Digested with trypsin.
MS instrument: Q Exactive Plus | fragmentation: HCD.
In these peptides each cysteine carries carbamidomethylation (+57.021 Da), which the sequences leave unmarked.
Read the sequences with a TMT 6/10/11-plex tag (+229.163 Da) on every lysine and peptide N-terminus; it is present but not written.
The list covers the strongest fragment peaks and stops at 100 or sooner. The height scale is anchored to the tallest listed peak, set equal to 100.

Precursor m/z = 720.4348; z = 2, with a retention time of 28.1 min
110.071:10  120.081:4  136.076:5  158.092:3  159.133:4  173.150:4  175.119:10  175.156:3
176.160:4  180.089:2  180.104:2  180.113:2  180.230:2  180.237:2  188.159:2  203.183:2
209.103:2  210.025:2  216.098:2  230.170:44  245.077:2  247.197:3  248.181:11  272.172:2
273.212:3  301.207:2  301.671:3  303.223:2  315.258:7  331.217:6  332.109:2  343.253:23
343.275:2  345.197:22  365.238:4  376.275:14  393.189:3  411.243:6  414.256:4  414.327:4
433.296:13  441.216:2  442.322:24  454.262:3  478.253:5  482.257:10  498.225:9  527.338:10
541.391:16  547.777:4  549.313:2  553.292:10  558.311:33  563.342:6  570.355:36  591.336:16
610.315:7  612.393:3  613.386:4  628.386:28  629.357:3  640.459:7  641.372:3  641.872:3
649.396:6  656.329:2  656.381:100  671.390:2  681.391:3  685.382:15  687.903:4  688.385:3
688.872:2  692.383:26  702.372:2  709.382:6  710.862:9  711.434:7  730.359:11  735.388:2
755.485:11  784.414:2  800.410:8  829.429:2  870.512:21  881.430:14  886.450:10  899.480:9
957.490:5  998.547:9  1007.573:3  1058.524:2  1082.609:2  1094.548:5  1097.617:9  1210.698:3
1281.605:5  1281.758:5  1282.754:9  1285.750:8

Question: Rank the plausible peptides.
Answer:
  LVVVDDHGK (very high, 99%)

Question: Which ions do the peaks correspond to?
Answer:
  110.071 imm(H)
  230.170 intact tag
  315.258 a1
  343.253 b1
  376.275 y1
  414.327 a2
  433.296 y2
  442.322 b2
  541.391 b3
  549.313 y8++
  570.355 y3
  640.459 b4
  685.382 y4
  711.434 p-H2O++
  755.485 b5
  800.410 y5
  870.512 b6
  899.480 y6
  998.547 y7
  1007.573 b7
  1097.617 y8

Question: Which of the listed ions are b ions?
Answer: b1, b2, b3, b4, b5, b6 and b7.

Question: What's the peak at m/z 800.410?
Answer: The peak at m/z 800.410 is assigned to y5, which represents the last 5 residues (DDHGK), charge 1+.

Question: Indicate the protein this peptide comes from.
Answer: Diguanylate cyclase (E8L03_03455, A0ABX6NE13), residues 232 to 240; the same sequence is also encoded elsewhere (other genes: 1).